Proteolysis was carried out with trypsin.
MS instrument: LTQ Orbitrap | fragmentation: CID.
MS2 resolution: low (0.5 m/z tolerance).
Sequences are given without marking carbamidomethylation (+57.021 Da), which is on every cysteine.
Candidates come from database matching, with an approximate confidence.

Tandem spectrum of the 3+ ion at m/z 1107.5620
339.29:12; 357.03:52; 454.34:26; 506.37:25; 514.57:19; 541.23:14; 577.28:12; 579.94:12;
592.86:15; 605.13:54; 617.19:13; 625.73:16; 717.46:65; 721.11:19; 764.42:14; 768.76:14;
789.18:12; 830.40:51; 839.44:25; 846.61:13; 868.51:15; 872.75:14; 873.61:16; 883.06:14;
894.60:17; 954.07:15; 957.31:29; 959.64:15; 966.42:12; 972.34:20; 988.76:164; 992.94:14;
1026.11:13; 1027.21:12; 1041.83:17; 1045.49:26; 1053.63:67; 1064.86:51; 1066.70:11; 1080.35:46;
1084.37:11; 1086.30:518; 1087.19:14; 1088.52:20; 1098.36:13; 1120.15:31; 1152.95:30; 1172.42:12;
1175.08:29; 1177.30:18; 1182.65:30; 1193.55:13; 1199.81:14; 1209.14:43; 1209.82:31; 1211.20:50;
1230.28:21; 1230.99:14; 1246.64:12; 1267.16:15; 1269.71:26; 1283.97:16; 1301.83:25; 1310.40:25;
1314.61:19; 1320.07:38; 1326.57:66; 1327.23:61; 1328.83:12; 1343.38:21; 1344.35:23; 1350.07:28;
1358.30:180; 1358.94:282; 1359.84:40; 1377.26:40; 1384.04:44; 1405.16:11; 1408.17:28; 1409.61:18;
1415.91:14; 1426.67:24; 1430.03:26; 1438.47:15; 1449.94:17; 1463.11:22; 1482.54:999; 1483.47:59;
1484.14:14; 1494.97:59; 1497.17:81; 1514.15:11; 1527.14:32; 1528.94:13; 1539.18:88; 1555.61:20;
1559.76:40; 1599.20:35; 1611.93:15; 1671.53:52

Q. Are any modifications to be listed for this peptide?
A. Yes. Modification list: oxidation on M4 and oxidation on M14.

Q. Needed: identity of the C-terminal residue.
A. K, lysine.

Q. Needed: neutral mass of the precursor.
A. 3319.664 Da, i.e. (m/z − 1.00728) × 3.

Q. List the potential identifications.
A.
* TKEM(+15.99)VPSDISNDEM(+15.99)IALALGNSVIKEGIEGK (0.99)

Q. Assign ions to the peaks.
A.
- 1209.14: y23(2+)
- 1310.40: y25(2+)
- 1358.94: y26(2+)
- 1408.17: y27(2+)
- 506.37: b4
- 605.13: b5
- 1175.08: b22(2+)
- 1494.97: b28(2+)
- 1086.30: b10-18
- 1087.19: b10-18 iso1

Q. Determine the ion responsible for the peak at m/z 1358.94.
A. m/z 1358.94: y26(2+), the last 26 residues (PSDISNDEMIALALGNSVIKEGIEGK), charge 2+.

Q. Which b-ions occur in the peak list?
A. b4, b5, b22 and b28.

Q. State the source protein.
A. Leucine--tRNA ligase (leuS, A0A2T5IKM5), residues 756 to 786.

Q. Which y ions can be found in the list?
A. y23, y25, y26 and y27.